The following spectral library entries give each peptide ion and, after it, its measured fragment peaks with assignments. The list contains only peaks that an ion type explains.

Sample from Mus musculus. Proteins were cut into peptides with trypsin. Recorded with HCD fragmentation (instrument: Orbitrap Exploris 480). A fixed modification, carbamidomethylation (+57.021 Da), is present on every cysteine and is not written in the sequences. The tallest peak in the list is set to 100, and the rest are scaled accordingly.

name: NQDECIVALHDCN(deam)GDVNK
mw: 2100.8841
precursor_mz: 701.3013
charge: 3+
productMz: [129.102, 147.113, 226.084, 243.109, 261.156, 360.229, 405.111, 530.213, 532.276, 622.272, 671.808, 728.352, 807.344, 808.358, 863.887, 864.390, 872.882, 922.367, 930.398, 1059.408, 1243.532, 1342.627]
RelativeIntensity: [61.49, 30.21, 58.64, 49.33, 38.38, 29.65, 20.77, 50.80, 32.59, 83.21, 100.00, 56.77, 20.25, 50.62, 20.37, 23.51, 35.66, 58.99, 89.05, 70.44, 41.30, 25.16]
annotation: ["y1-H2O", "y1", "b2-NH3", "b2", "y2", "y3", "internal DEC", "y9++", "y5", "y11++", "y12++", "y13++", "y7", "y14++", "y15-H2O++", "y15-H2O++ isotope", "y15++", "y8", "b8", "y9", "y11", "y12"]
Est. probability: 98%

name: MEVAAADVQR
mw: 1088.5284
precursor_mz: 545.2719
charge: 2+
productMz: [175.119, 233.095, 261.090, 360.159, 402.246, 588.310, 659.348, 730.384, 829.452, 958.501]
RelativeIntensity: [14.67, 46.00, 100.00, 22.28, 14.95, 29.33, 58.56, 98.89, 69.03, 15.99]
annotation: ["y1", "a2", "b2", "b3", "y3", "y5", "y6", "y7", "y8", "y9"]
Est. probability: 99%

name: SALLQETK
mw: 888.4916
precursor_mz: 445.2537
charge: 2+
productMz: [129.102, 131.081, 141.066, 147.113, 159.076, 248.162, 272.161, 377.204, 487.250, 488.235, 505.263, 618.346, 731.428]
RelativeIntensity: [29.35, 100.00, 12.73, 17.90, 62.82, 21.17, 26.39, 15.91, 14.47, 25.19, 45.41, 94.32, 81.24]
annotation: ["y1-H2O", "a2", "b2-H2O", "y1", "b2", "y2", "b3", "y3", "y4-H2O", "y4-NH3", "y4", "y5", "y6"]
Est. probability: 99%